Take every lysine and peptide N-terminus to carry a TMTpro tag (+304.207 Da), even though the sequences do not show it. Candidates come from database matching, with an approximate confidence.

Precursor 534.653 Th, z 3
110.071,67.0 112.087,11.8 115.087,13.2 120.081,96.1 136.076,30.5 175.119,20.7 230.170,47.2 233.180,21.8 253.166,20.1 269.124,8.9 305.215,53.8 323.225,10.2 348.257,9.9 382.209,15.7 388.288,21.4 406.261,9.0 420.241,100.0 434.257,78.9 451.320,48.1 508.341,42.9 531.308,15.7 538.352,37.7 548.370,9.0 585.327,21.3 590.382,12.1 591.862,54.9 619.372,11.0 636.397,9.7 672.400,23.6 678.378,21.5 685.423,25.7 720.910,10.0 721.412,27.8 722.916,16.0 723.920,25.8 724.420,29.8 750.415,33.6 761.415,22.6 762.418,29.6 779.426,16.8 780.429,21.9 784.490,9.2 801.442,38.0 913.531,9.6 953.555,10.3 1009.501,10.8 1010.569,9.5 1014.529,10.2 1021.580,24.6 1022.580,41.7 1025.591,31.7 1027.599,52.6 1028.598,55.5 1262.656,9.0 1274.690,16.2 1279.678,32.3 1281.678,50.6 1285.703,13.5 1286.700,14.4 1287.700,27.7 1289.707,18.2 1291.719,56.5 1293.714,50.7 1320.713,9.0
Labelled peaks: y1 +K (451.320), y2 +S (538.352), y3 +F (685.423), y4 +V (784.490), y5 +E (913.531), y7^2 +LR (591.862), b1 +D (420.241), b3-17 (672.400), b4-17 (801.442), imm(R-17) (112.087), imm(F) (120.081), whole tag (305.215)
Candidate: DLREVFSK 99%
Mods: only the fixed ones
Formula: C60[13C]14H122N14[15N]4O20
Calculated monoisotopic mass: 1600.9434 Da
Share of listed intensity explained: 28%
Bond coverage: 6 of 7
Precursor neutral mass: 1600.937 Da
Order not fixed by the main ion series: L2-R3

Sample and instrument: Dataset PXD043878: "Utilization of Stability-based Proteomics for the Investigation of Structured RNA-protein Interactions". Organism of origin: Homo sapiens. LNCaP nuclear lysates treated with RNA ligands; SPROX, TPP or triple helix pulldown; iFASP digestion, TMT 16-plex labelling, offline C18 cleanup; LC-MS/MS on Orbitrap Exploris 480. Recorded for this sample: strain: LNCaP; material: nuclear lysate. The peptides result from digestion with trypsin. Instrument: Orbitrap Exploris 480, HCD.